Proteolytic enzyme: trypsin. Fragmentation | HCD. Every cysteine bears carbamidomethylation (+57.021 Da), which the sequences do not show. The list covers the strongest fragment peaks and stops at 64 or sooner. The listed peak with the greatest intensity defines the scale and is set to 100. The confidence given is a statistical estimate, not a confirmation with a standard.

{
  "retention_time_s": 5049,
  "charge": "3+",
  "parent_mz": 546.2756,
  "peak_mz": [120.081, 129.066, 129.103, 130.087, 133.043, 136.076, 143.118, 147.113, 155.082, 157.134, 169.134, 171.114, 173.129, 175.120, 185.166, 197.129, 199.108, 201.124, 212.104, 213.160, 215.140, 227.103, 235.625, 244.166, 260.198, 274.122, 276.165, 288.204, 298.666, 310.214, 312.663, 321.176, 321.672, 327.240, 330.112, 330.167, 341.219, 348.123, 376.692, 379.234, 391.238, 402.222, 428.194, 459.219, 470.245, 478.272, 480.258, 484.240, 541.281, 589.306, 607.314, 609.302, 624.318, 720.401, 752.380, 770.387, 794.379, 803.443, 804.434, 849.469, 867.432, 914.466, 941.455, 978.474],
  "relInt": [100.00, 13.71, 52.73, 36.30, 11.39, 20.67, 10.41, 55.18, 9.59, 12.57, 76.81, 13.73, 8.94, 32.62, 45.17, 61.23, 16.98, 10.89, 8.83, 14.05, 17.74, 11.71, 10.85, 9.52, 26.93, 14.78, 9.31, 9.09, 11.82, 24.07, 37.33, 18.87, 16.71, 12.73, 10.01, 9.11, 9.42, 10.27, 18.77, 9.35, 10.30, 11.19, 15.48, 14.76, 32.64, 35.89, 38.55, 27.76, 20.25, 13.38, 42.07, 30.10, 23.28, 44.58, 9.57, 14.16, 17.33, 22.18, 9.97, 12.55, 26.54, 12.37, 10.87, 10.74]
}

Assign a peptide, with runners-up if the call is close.
1) PVICATQM[Oxidation]LESMIK, probability 0.99

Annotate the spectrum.
y1-H2O at 129.103, y1-NH3 at 130.087, immonium C(cam) at 133.043, y1 at 147.113, a2 at 169.134, b2 at 197.129, y2 at 260.198, b3 at 310.214, int(ESM-H2O) at 330.112, int(LES) at 330.167, int(ESM) at 348.123, y3 at 391.238, b4 at 470.245, y4 at 478.272, b5 at 541.281, y5-H2O at 589.306, y5 at 607.314, b6-H2O at 624.318, y6 at 720.401, b7-H2O at 752.380, b7 at 770.387, y7 at 867.432, y8-NH3 at 978.474